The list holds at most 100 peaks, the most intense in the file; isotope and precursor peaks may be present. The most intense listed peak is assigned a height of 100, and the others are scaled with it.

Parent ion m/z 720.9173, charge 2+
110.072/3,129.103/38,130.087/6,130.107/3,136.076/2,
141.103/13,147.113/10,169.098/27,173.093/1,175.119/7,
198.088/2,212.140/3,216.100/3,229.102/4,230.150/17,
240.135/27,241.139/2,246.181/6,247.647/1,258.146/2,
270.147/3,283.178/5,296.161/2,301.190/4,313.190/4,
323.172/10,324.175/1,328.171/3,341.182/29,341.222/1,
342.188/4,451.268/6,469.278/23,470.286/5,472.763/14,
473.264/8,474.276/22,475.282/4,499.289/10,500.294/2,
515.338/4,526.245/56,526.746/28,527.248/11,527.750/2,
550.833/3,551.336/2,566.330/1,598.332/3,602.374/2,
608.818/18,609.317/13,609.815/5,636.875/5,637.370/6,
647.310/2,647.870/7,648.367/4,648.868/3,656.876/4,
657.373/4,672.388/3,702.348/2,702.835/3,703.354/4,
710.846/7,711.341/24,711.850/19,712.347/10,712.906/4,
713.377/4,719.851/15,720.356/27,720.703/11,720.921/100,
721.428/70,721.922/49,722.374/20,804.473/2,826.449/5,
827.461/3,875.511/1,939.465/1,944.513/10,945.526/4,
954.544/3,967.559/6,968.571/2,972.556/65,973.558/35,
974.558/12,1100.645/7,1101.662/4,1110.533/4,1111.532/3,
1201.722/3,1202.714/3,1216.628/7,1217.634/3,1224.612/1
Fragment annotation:
m/z 147.113: y1+
m/z 246.181: y2+
m/z 474.276: y4+
m/z 602.374: y5+
m/z 804.473: y7+
m/z 875.511: y8+
m/z 972.556: y9+
m/z 1100.645: y10+
m/z 550.833: y10++
m/z 1201.722: y11+
m/z 636.875: y12++
m/z 672.388: y13++
m/z 169.098: b2+
m/z 240.135: b3+
m/z 341.182: b4+
m/z 469.278: b5+
m/z 566.330: b6+
m/z 637.370: b7+
m/z 967.559: b10+
m/z 598.332: b12++
m/z 647.870: b13++
m/z 129.103: y1-H2O+
m/z 130.087: y1-NH3+
m/z 954.544: y9-H2O+
m/z 323.172: b4-H2O+
m/z 451.268: b5-H2O+
m/z 141.103: a2+
m/z 212.140: a3+
m/z 313.190: a4+
m/z 720.921: precursor++
m/z 173.093: internal-AT
m/z 229.102: internal-PM
m/z 230.150: internal-TK
m/z 270.147: internal-PAT
m/z 283.178: internal-ATK-H2O
m/z 301.190: internal-ATK
m/z 328.171: internal-PMV
m/z 499.289: internal-PATTK
m/z 130.107: y1-H2O+ isotope
m/z 241.139: b3+ isotope
m/z 324.175: b4-H2O+ isotope
m/z 342.188: b4+ isotope
m/z 470.286: b5+ isotope
m/z 475.282: y4+ isotope
m/z 500.294: internal-PATTK isotope
m/z 551.336: y10++ isotope
m/z 648.367: b13++ isotope
m/z 648.868: b13++ 2nd isotope
m/z 721.428: precursor++ isotope
m/z 973.558: y9+ isotope
m/z 974.558: y9+ 2nd isotope
Call: PAATKPATTKPMVK
Estimated probability: 0.99
Mods: none
Calculated mass: 1439.8170 Da
Mass error: +2.1 ppm
From protein: Collagen alpha-3(VI) chain (COL6A3, P12111)
Taxon: Homo sapiens
Order not fixed by the main ion series: P11-M12

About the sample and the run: Sample from Homo sapiens. The sample: material: cells; extract: HLA class I bound peptides (immunoprecipitation); fraction: SCX fraction 2. The peptide ions were fragmented by HCD.